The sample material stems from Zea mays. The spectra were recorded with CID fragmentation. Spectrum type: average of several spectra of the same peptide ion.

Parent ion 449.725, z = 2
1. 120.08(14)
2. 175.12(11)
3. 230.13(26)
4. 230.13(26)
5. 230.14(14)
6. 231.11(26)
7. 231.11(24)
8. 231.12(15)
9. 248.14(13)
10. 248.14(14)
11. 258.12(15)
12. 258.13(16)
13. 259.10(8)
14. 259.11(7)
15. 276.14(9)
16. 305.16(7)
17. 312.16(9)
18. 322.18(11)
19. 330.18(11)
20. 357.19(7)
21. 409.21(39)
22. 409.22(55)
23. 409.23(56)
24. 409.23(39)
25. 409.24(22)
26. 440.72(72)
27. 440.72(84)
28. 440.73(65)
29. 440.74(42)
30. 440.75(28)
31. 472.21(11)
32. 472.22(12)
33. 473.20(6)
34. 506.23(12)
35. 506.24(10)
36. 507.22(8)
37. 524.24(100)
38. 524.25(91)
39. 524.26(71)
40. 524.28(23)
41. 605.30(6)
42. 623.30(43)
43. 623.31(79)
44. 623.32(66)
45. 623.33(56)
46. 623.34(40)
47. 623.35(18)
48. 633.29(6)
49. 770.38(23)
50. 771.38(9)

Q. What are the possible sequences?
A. QFVDSFR
Chance of being right: 99%
Runners-up: none in contention

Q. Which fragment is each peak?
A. 120.08 F immonium, 175.12 y1, 248.14 a2, 258.12 b2-H2O, 259.11 b2-NH3, 276.14 b2, 305.16 y2-NH3, 312.16 y5++, 322.18 y2, 357.19 b3-H2O, 409.22 y3, 440.72 p-H2O++, 472.22 b4-H2O, 473.20 b4-NH3, 506.23 y4-H2O, 507.22 y4-NH3, 524.25 y4, 605.30 y5-H2O, 623.31 y5, 770.38 y6, 771.38 y6 iso1

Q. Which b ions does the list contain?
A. b2.

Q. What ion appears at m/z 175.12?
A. m/z 175.12 is assigned as y1, that is, the last residue (R), charge 1+.

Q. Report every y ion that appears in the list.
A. y1, y2, y3, y4, y5 and y6.